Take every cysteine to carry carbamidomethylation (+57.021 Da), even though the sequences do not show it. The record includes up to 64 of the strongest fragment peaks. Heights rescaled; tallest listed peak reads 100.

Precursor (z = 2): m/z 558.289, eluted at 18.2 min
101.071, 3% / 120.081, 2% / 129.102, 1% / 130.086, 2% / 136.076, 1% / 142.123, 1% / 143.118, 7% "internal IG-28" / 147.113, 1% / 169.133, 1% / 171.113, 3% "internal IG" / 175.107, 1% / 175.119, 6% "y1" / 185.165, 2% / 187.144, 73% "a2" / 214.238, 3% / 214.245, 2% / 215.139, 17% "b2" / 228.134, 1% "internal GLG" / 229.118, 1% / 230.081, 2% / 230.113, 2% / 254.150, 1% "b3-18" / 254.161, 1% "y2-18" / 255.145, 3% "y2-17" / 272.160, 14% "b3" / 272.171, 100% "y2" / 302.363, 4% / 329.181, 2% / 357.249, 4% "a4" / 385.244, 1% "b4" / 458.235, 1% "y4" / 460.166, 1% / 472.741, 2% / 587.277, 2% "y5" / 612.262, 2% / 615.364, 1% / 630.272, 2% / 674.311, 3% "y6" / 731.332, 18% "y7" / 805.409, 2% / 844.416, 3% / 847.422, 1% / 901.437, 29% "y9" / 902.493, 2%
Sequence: TIGLGSEADPR
Certainty: 0.99
Modified residues: none | Elemental formula: C46H78N14O18 | Calculated monoisotopic mass: 1114.5619 Da | Cleavages seen: 8 of 10 | Cleavage: one end was not made by the enzyme

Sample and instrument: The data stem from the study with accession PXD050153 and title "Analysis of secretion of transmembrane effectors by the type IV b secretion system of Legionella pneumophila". Derived from Legionella pneumophila. The study asks how transmembrane-domain effectors of Legionella pneumophila are secreted by the type IVb (Dot/Icm) secretion system. Bacterial crude membranes were separated on a sucrose density gradient into 12 fractions, and fractions were analysed by in-gel digestion and LC-MS/MS to profile effector localisation. Some inner membrane samples were urea-extracted before analysis. The proteins underwent trypsin digestion. MS2 spectra: HCD, acquired on Q Exactive.